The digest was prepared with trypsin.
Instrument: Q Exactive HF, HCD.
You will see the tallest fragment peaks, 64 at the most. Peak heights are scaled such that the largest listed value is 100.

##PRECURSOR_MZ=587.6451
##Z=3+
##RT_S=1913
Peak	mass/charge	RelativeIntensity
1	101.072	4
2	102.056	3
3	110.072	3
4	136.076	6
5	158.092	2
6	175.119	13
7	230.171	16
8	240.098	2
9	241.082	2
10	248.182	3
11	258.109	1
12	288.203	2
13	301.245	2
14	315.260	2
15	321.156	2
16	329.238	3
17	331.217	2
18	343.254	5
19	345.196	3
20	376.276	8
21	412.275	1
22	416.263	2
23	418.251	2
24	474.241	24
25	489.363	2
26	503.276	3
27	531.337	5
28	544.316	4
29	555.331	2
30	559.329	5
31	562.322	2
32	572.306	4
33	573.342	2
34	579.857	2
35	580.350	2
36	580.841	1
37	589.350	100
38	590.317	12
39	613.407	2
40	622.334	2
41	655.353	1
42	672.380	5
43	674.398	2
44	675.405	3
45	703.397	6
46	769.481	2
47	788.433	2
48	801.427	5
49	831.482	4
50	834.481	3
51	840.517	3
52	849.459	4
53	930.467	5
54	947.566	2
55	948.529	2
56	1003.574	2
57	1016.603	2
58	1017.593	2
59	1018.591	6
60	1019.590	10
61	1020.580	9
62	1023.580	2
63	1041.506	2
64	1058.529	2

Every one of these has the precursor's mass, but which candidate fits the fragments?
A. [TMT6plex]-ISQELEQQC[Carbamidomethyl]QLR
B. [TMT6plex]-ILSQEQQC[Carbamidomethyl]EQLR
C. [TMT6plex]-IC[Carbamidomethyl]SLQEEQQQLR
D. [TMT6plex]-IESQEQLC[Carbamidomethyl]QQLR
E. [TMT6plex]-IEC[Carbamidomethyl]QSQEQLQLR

Answer: C

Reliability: firm
What each peak is:
175.119	y1
288.203	y2
416.263	y3
544.316	y4
672.380	y5
801.427	y6
930.467	y7
1058.529	y8
343.254	b1
590.317	b3
703.397	b4
158.092	y1-NH3
655.353	y5-NH3
1041.506	y8-NH3
572.306	b3-H2O
315.260	a1
562.322	a3
675.405	a4
101.072	immonium Q
102.056	immonium E
230.171	tag ion